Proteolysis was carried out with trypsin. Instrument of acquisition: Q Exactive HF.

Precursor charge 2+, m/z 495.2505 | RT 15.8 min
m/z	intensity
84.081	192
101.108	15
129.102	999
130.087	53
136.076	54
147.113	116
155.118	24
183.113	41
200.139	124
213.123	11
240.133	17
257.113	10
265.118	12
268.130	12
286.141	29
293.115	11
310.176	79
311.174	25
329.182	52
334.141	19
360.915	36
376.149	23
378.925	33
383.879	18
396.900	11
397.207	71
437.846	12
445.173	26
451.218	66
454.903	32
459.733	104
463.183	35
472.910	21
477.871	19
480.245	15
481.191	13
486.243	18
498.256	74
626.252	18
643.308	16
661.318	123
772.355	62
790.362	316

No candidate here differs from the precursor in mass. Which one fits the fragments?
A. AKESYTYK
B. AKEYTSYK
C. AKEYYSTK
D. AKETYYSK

B fits best.

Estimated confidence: confident, 99%
Marked peaks: 84.081 is immonium K-NH3, 101.108 is immonium K, 129.102 is y1-H2O+, 130.087 is y1-NH3+, 136.076 is immonium Y, 147.113 is y1+, 183.113 is b2-NH3+, 200.139 is b2+, 265.118 is int YT, 293.115 is int EY, 310.176 is y2+, 311.174 is b3-H2O+, 329.182 is b3+, 397.207 is y3+, 451.218 is y7-NH3++, 459.733 is y7++, 480.245 is y4-H2O+, 481.191 is int EYTS, 486.243 is parent-H2O++, 498.256 is y4+, 643.308 is y5-H2O+, 661.318 is y5+, 772.355 is y6-H2O+, 790.362 is y6+